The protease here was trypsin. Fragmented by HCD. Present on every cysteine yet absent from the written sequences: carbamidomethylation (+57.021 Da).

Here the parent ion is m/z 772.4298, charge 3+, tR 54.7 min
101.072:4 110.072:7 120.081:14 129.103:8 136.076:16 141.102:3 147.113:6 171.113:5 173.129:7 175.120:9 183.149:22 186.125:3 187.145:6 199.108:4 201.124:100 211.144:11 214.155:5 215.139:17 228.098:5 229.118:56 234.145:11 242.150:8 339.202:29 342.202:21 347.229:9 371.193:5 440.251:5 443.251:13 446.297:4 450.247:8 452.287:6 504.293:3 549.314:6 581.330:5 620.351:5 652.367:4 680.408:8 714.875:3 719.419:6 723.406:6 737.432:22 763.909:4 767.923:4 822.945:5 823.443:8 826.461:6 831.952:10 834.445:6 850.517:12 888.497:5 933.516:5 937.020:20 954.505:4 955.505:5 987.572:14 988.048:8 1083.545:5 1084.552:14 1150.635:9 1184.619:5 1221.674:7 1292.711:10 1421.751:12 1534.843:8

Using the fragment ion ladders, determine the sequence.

Precursor at m/z 772.4298 and 3+, hence neutral mass 2314.268 Da.

In the y series, reading runs from the C-terminus and begins at water plus a proton (19.018):
y1 147.113: +128.095 = K
y2 234.145: +87.032 = S
y3 347.229: +113.084 = L/I
y4 446.297: +99.068 = V
y6 680.408: +234.111 = a gap that could be A + Y, or F + S, or H + P
y7 737.432: +57.024 = G
y8 850.517: +113.085 = L/I
y9 987.572: +137.055 = H
y10 1150.635: +163.063 = Y
y11 1221.674: +71.039 = A
y12 1292.711: +71.037 = A
y13 1421.751: +129.040 = E
y14 1534.843: +113.092 = L/I
Final y -> MH+: 780.43 = a stretch that the mass alone does not identify

b series, read from the N-terminus, beginning at a proton (1.007):
b2 229.118: +228.111 = a gap that could be D + L/I, or E + V, or M + P
b3 342.202: +113.084 = L/I
b4 443.251: +101.049 = T

Joining the ladders at b 443.251 and y 1534.843: 338.19 = a stretch that the mass alone does not identify

Result: [gap 228.111]LT[gap 338.19]LEAAYHLG[gap 234.111]VLSK, incomplete where a mass is shown. Each L may be isoleucine.

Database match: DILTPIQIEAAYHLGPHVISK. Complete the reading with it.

- DI: calculated 228.111, observed 228.111
- PIQ: calculated 338.195, observed 338.19
- PH: calculated 234.112, observed 234.111
Whole peptide: calculated 2314.269 Da, measured 2314.268.

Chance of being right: 99%
Marked peaks:
a2 201.124
b2 229.118
internal PIQ 339.202
y7 737.432
internal PI-28 183.149
b3 342.202
y17^2 937.020
y4-17^2 215.139
imm. Y 136.076
y9 987.572
b4 443.251
y8 850.517
y13 1421.751
y2 234.145
internal PI 211.144
y12 1292.711
y15^2 831.952
y3 347.229
y10 1150.635
y15-17^2 823.443
y14 1534.843
y1-18 129.103
internal IQ 242.150
y6 680.408
imm. H 110.072
y11 1221.674
internal PIQI 452.287
y1 147.113
y7-18 719.419
internal LG 171.113
y15-18^2 822.945
internal QIE 371.193
internal IQ-28 214.155
internal PIQIE 581.330
internal TPIQ 440.251
y16^2 888.497
y14^2 767.923
imm. Q 101.072
internal TP 199.108
y4 446.297
internal PIQIEA 652.367